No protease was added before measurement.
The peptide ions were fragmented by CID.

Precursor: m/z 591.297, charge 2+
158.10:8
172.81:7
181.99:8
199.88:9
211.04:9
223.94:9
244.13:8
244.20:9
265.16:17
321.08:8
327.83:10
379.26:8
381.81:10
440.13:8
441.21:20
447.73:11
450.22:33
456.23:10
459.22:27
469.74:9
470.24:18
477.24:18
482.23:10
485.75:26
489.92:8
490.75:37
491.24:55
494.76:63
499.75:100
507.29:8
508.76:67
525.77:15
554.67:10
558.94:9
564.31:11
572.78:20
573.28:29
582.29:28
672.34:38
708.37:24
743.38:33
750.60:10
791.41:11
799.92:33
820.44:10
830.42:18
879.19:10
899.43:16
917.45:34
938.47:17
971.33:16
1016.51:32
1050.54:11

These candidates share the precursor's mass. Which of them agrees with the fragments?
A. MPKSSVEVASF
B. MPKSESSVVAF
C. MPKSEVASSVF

C

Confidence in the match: confident, 99%
Explained peaks: 265.16 = y2 +VF; 1050.54 = y10; 525.77 = y10(2+); 573.28 = b5; 672.34 = b6 +V; 743.38 = b7 +A; 830.42 = b8 +S; 917.45 = b9 +S; 459.22 = b9(2+); 1016.51 = b10 +V; 508.76 = b10(2+); 899.43 = b9-H2O; 450.22 = b9-H2O(2+); 499.75 = b10-H2O(2+); 582.29 = precursor-H2O(2+)